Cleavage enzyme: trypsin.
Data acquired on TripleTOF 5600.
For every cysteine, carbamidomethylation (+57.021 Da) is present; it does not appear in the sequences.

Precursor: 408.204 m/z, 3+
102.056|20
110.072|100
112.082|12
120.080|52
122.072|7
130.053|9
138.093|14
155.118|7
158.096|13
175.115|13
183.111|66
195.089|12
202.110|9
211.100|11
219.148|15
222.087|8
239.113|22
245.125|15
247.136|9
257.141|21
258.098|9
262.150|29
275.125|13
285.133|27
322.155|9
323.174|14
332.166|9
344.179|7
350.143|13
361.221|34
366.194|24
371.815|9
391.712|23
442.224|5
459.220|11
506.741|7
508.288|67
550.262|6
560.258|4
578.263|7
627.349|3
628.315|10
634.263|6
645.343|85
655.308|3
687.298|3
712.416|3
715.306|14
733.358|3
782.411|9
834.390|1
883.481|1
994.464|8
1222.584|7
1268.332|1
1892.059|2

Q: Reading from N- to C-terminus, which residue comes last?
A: Arginine (R).

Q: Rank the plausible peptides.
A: (pyro)-QVETHHFVSR
Estimated confidence: very strong
Lower-ranked matches: none

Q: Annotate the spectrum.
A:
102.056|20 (imm E)
110.072|100 (imm H)
112.082|12 (?)
120.080|52 (imm F)
122.072|7 (?)
130.053|9 (?)
138.093|14 (?)
155.118|7 (?)
158.096|13 (?)
175.115|13 (?)
183.111|66 (a2)
195.089|12 (?)
202.110|9 (?)
211.100|11 (?)
219.148|15 (?)
222.087|8 (?)
239.113|22 (internal TH)
245.125|15 (y2-17)
247.136|9 (?)
257.141|21 (internal HF-28)
258.098|9 (?)
262.150|29 (y2)
275.125|13 (internal HH)
285.133|27 (internal HF)
322.155|9 (?)
323.174|14 (y5(2+))
332.166|9 (?)
344.179|7 (?)
350.143|13 (?)
361.221|34 (y3)
366.194|24 (?)
371.815|9 (?)
391.712|23 (y6(2+))
442.224|5 (y7(2+))
459.220|11 (?)
506.741|7 (?)
508.288|67 (y4)
550.262|6 (a5)
560.258|4 (?)
578.263|7 (b5)
627.349|3 (?)
628.315|10 (y5-17)
634.263|6 (?)
645.343|85 (y5)
655.308|3 (?)
687.298|3 (?)
712.416|3 (?)
715.306|14 (b6)
733.358|3 (?)
782.411|9 (y6)
834.390|1 (?)
883.481|1 (?)
994.464|8 (?)
1222.584|7 (?)
1268.332|1 (?)
1892.059|2 (?)

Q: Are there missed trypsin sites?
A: It has none.

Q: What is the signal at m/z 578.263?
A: That's b5 at m/z 578.263, in other words the first 5 residues (QVETH), charge 1+.

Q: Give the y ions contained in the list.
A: y2, y3, y4, y5, y6 and y7.